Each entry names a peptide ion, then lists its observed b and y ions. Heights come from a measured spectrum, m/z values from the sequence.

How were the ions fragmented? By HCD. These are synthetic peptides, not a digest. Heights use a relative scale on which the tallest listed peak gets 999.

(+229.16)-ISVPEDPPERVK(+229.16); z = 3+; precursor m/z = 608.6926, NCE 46
316.23	100 = y3²⁺
343.25	390 = b1
376.28	270 = y1
380.75	20 = y4²⁺
429.27	210 = y5²⁺
430.29	889 = b2
475.34	220 = y2
477.80	999 = y6²⁺
529.35	290 = b3
535.31	10 = y7²⁺
631.45	20 = y3
755.45	60 = b5
760.49	20 = y4
857.54	110 = y5
870.48	140 = b6
954.59	190 = y6

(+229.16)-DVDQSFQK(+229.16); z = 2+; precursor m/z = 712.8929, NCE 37
345.20	669 = b1
376.28	430 = y1
444.27	200 = b2
504.33	270 = y2
559.29	999 = b3
651.40	200 = y3
687.35	260 = b4
738.43	250 = y4
774.38	230 = b5
866.49	310 = y5
921.45	130 = b6
981.52	150 = y6
1049.51	130 = b7
1080.59	120 = y7

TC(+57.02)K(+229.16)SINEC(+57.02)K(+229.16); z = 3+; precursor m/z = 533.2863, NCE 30
262.09	100 = b2
268.66	50 = y2²⁺
310.18	190 = b3²⁺
353.69	270 = b4²⁺
376.28	310 = y1
390.20	70 = y4²⁺
410.23	50 = b5²⁺
467.25	40 = b6²⁺
531.78	40 = b7²⁺
536.31	480 = y2
619.34	100 = b3
665.35	320 = y3
668.89	140 = y7²⁺
706.38	170 = b4
779.39	999 = y4
819.46	130 = b5
892.48	20 = y5
979.51	30 = y6

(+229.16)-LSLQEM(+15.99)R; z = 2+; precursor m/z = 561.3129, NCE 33
175.12	370 = y1
322.15	619 = y2
343.25	320 = b1
430.29	140 = b2
451.20	20 = y3
543.37	240 = b3
579.26	30 = y4
671.43	430 = b4
692.34	30 = y5
779.37	140 = y6
800.47	999 = b5
947.51	70 = b6

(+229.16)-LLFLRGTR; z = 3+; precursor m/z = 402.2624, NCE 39
175.12	350 = y1
245.15	30 = y4²⁺
276.17	50 = y2
301.69	50 = y5²⁺
333.19	420 = y3
343.25	709 = b1
375.22	70 = y6²⁺
431.77	290 = y7²⁺
436.80	60 = b5²⁺
456.34	999 = b2
465.31	20 = b6²⁺
489.29	20 = y4
603.41	440 = b3
716.49	50 = b4
749.44	20 = y6
862.53	20 = y7

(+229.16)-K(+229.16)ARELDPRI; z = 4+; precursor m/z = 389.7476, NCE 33
315.21	30 = b4³⁺
329.74	10 = b2²⁺
352.90	20 = b5³⁺
385.26	380 = y3
391.24	999 = b6³⁺
472.31	10 = b4²⁺
586.36	10 = b6²⁺

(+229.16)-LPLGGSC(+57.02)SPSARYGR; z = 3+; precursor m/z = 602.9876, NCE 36
175.12	90 = y1
232.14	20 = y2
311.67	10 = y5²⁺
343.25	390 = b1
395.20	130 = y3
403.72	60 = y7²⁺
440.31	20 = b2
447.23	30 = y8²⁺
527.25	20 = y9²⁺
553.39	70 = b3
570.76	10 = y10²⁺
599.28	20 = y11²⁺
610.41	40 = b4
627.79	110 = y12²⁺
667.43	90 = b5
684.33	80 = y13²⁺
706.88	10 = b12²⁺
709.37	10 = y6
732.85	999 = y14²⁺
754.47	90 = b6
788.41	10 = b13²⁺
806.43	50 = y7
816.92	50 = b14²⁺
893.46	20 = y8
914.50	30 = b7
1001.53	30 = b8
1254.56	20 = y12

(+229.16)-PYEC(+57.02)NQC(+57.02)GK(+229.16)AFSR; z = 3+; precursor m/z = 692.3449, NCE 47
175.12	999 = y1
262.15	260 = y2
327.22	100 = b1
409.22	250 = y3
447.77	30 = y6²⁺
480.26	310 = y4
490.29	919 = b2
527.79	30 = y7²⁺
619.33	879 = b3
728.85	60 = y10²⁺
779.36	210 = b4
798.39	40 = b9²⁺
893.40	160 = b5
894.54	90 = y6
1021.46	90 = b6
1054.57	110 = y7
1181.49	30 = b7
1238.51	60 = b8
1296.67	60 = y9
1456.70	40 = y10
1585.74	30 = y11
1748.80	30 = y12